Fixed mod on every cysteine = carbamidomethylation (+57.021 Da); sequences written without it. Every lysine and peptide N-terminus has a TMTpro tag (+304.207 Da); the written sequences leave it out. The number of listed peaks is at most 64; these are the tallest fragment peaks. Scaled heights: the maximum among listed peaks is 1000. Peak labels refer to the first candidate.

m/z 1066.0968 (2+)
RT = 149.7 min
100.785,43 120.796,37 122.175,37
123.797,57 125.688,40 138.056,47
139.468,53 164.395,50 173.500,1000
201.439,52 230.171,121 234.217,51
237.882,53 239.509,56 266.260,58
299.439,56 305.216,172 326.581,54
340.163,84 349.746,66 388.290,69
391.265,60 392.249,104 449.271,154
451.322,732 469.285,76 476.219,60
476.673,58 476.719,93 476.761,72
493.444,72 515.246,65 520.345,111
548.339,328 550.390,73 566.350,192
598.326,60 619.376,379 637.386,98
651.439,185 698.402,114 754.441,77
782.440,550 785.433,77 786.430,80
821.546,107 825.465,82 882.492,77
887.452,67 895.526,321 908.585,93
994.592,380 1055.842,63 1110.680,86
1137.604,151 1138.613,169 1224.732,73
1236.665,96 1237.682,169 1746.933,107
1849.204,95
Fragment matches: 451.322: y1, 566.350: y2, 637.386: y3, 825.465: y5, 882.492: y6, 1137.604: y9, 392.249: b1, 449.271: b2, 548.339: b3, 619.376: b4, 782.440: b5, 895.526: b6, 994.592: b7, 520.345: a3, 754.441: a5, 305.216: tag ion, 1138.613: y9 iso1
Rank 1: SGVAYIVAPSGSTADK [high]
Calculated mass: 2130.1818 Da
Precursor mass error: -1.3 ppm
Matched intensity: 49%
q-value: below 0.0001
Taxon: Mus musculus
Neutral mass: 2130.179 Da

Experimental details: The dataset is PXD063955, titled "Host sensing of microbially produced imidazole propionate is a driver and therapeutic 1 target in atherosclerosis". The sample originates from Mus musculus. enzyme=trypsin. Fragment spectra were generated by HCD and measured on Orbitrap Fusion.